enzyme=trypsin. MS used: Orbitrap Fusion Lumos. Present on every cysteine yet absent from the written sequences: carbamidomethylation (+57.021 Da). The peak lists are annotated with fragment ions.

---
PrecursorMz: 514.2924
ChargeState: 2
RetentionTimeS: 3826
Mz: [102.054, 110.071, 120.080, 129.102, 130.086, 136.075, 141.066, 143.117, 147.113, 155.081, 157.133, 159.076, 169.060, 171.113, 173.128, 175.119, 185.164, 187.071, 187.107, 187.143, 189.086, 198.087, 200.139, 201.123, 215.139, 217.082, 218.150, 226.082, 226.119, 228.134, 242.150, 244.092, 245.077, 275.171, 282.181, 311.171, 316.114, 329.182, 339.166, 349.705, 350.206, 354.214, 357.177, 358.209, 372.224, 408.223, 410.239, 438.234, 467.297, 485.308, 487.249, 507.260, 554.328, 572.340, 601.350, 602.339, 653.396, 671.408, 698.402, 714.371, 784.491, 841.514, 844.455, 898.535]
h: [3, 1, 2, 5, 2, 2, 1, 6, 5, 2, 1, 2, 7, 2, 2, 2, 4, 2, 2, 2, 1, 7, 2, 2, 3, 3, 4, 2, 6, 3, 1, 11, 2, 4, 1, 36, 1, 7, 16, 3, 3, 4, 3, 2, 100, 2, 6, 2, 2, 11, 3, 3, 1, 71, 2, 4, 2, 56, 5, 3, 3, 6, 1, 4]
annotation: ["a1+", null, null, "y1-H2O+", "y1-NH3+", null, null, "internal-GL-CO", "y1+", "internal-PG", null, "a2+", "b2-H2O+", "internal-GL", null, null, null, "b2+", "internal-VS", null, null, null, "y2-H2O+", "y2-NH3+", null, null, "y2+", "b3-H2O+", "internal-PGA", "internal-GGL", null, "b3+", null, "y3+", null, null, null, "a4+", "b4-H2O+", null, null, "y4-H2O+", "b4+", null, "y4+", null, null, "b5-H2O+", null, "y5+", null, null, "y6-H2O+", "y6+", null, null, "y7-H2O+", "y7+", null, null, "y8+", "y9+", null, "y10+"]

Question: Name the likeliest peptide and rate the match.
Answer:
1. EGGLVSLPGAK: 99%

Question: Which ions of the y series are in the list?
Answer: y1, y2, y3, y4, y5, y6, y7, y8, y9 and y10.

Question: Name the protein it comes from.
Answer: Dihydropteridine reductase (g.10888, A0A1B6F143, Cuerna arida), residues 122 to 132.

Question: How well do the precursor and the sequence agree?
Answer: Expected m/z 514.2928; deviation -0.7 ppm.